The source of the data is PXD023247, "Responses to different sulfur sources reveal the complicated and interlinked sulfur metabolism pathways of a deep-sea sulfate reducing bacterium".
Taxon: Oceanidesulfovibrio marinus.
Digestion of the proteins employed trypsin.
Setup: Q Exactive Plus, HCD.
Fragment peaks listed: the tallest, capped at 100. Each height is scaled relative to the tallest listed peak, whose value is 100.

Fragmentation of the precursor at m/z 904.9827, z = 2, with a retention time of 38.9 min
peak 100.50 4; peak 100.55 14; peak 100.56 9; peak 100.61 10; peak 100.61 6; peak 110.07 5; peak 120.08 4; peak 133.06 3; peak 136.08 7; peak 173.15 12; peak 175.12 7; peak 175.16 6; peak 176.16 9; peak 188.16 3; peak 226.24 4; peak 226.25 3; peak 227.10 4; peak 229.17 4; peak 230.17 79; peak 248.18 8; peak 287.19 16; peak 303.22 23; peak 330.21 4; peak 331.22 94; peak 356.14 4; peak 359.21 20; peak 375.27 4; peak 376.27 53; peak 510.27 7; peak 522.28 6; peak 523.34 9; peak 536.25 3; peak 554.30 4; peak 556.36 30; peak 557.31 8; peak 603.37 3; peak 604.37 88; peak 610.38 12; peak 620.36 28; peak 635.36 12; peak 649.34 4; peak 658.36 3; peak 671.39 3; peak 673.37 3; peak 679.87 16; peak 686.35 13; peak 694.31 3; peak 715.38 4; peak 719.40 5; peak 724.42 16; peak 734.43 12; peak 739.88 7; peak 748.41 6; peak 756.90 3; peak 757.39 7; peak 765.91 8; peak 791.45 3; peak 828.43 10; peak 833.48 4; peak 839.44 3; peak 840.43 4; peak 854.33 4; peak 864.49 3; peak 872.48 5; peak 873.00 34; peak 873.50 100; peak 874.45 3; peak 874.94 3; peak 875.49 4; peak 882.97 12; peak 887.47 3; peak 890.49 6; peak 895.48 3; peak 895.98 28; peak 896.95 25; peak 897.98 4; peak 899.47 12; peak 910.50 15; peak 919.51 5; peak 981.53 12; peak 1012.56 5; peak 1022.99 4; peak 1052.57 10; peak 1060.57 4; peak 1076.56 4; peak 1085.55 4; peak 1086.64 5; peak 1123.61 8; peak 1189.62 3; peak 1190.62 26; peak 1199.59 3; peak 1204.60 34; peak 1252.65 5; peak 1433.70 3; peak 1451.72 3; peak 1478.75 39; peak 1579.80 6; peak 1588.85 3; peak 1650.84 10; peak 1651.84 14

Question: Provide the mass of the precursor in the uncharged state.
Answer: Using (m/z − 1.00728) × 2, the mass is 1807.951 Da.

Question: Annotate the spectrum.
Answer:
ion	m/z
y1	376.27
y2	523.34
y3	610.38
y4	724.42
y5	910.50
y6	981.53
y7	1052.57
y8	1123.61
y9	1252.65
y11	1478.75
y11²⁺	739.88
b1	331.22
b3	557.31
b4	686.35
b5	757.39
b6	828.43
b7	899.47
b8	1085.55
b9	1199.59
b11	1433.70
a1	303.22
a4	658.36
precursor-H2O²⁺	895.98
internal-PEE	356.14
immonium F	120.08
tag ion	230.17

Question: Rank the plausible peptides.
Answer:
1. [TMT6plex]-TPEEAAAWNSFK[TMT6plex]: almost certain

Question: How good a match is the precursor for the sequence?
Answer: Theoretical m/z 904.9828; mass error -0.1 ppm.